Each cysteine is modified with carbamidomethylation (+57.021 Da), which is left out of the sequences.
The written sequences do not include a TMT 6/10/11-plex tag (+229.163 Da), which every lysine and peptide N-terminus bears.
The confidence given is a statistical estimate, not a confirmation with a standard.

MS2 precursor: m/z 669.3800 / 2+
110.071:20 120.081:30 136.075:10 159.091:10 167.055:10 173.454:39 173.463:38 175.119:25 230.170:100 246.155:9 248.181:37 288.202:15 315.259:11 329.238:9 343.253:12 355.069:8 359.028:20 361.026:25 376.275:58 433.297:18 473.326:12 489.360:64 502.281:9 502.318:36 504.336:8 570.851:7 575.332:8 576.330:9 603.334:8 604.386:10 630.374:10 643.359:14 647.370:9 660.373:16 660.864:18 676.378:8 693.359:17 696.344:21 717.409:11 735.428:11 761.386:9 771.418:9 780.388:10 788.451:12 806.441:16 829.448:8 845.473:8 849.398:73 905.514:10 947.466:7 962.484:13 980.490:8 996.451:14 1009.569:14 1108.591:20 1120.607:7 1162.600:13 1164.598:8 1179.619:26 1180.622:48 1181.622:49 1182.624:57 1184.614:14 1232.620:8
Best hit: GNTTMDIK - 99%
PTMs: only the fixed ones
Calculated mass: 1336.7426 Da
Precursor error: +2.1 ppm
Protein match: Calcium-binding tyrosine phosphorylation-regulated protein (CABYR, O75952)
Taxon: Homo sapiens
Order not fixed by the main ion series: G1-T3
Fragment annotation: 376.275 -> y1+, 489.360 -> y2+, 604.386 -> y3+, 735.428 -> y4+, 502.281 -> b3+, 603.334 -> b4+, 849.398 -> b6+, 962.484 -> b7+, 575.332 -> a4+, 660.373 -> prec-H2O++, 660.864 -> prec-NH3++, 230.170 -> intact tag

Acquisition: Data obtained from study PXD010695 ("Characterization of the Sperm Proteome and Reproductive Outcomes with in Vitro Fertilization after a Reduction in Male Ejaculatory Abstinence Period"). The biological source of the sample is Homo sapiens. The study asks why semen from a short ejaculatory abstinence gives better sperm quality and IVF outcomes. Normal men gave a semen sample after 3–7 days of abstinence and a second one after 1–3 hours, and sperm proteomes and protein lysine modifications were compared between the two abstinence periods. Experimental condition: material: sperm from semen; clinical group: normal. Enzyme: trypsin. Setup: Orbitrap Fusion, HCD.